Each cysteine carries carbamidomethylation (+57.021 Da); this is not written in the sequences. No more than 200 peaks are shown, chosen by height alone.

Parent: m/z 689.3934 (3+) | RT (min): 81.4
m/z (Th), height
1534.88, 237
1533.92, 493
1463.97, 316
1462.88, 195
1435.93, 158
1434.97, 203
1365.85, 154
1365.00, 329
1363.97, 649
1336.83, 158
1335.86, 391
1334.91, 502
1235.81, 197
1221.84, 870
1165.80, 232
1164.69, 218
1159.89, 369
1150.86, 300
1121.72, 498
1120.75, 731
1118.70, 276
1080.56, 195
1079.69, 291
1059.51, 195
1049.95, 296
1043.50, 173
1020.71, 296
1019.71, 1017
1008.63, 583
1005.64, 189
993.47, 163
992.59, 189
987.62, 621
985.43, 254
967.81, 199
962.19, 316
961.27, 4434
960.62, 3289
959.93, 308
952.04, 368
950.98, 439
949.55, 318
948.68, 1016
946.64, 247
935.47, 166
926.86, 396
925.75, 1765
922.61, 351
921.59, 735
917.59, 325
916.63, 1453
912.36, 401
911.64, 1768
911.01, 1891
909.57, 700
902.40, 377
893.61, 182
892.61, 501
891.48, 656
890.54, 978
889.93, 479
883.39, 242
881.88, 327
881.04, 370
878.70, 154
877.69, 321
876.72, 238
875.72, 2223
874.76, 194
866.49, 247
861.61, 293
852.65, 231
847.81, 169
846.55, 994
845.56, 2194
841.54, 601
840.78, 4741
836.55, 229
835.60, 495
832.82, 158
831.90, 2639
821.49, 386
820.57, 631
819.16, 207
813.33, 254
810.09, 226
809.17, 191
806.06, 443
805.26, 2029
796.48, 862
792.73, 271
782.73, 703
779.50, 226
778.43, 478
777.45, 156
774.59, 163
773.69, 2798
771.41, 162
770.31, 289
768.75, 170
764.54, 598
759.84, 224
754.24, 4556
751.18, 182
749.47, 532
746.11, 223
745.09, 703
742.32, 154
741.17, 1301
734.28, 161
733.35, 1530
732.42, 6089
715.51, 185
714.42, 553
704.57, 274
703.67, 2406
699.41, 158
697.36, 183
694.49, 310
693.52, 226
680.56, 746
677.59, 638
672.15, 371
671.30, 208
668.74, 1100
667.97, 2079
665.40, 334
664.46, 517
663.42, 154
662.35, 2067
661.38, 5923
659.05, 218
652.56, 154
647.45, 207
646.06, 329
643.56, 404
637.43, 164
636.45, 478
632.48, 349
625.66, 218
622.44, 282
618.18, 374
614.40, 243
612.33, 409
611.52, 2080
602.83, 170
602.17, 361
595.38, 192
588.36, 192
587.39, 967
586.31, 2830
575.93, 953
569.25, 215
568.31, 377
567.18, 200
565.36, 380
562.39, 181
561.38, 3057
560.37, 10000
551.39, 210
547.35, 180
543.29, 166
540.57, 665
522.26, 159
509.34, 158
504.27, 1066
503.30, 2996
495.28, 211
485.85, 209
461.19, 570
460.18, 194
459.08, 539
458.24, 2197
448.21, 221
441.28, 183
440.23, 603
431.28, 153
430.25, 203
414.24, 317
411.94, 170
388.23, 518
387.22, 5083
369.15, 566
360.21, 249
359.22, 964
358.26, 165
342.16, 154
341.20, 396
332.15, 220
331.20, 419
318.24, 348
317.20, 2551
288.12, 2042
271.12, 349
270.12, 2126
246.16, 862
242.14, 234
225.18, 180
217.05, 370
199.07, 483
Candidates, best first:
* DTAVAQPLLVAAALATGWAVK (confidence 99%)
Share of listed intensity explained: 64% | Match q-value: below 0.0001 | Species: Cutibacterium granulosum | Measured neutral mass: 2065.158 Da | Order taken from the database: D1-T2, P7-L8
Ions assigned: 246.16 [y2], 317.20 [y3], 503.30 [y4], 560.37 [y5], 661.38 [y6], 732.42 [y7], 845.56 [y8], 916.63 [y9], 987.62 [y10], 741.17 [y15++], 805.26 [y16++], 840.78 [y17++], 925.75 [y19++], 217.05 [b2], 288.12 [b3], 387.22 [b4], 458.24 [b5], 586.31 [b6], 796.48 [b8], 909.57 [b9], 1008.63 [b10], 1079.69 [b11], 575.93 [b12++], 1221.84 [b13], 611.52 [b13++], 667.97 [b14++], 703.67 [b15++], 754.24 [b16++], 875.72 [b18++], 911.01 [b19++], 960.62 [b20++], 714.42 [y7-H2O], 199.07 [b2-H2O], 270.12 [b3-H2O], 369.15 [b4-H2O], 440.23 [b5-H2O], 568.31 [b6-H2O], 778.43 [b8-H2O], 773.69 [b17-H2O++], 359.22 [a4], 388.23 [b4 M+1], 441.28 [b5-H2O M+1], 459.08 [b5 M+1], 504.27 [y4 M+1], 561.38 [y5 M+1], 587.39 [b6 M+1], 662.35 [y6 M+1], 715.51 [y7-H2O M+1], 733.35 [y7 M+1], 846.55 [y8 M+1], 917.59 [y9 M+1], 1080.56 [b11 M+1]

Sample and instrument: The sample comes from Cutibacterium granulosum DSM 20700. Digest: trypsin. Run on Orbitrap Fusion Lumos, fragmented with CID. Fragment masses are of low resolution, good to about 0.5 m/z.